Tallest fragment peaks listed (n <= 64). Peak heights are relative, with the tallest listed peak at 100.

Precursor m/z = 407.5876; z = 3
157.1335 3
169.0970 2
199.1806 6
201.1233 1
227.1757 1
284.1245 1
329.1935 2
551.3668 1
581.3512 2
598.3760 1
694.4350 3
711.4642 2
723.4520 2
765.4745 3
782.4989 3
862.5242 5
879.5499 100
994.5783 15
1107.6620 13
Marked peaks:
329.19	y(3) +PGR
598.38	y(5) +LR
711.46	y(6) +L
782.50	y(7) +A
879.55	y(8) +P
994.58	y(9) +D
1107.66	y(10) +L
227.18	b(2) +IL
581.35	y(5)-NH3
694.44	y(6)-NH3
765.47	y(7)-NH3
862.52	y(8)-NH3
199.18	a(2)
169.10	internal PA
284.12	internal DPA
551.37	internal PALLR
Match: ILDPALLRPGR
Confidence in the match: firm
Modifications: none | Chemical formula: C55H97N17O14 | Theoretical neutral mass: 1219.7401 Da | Bonds covered: 7 of 10 | Specificity: one end was not made by the enzyme | Stretches of unproven order: L7-R8, P9-R11

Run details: Protein cleavage by trypsin. Data acquired on Orbitrap Exploris 480.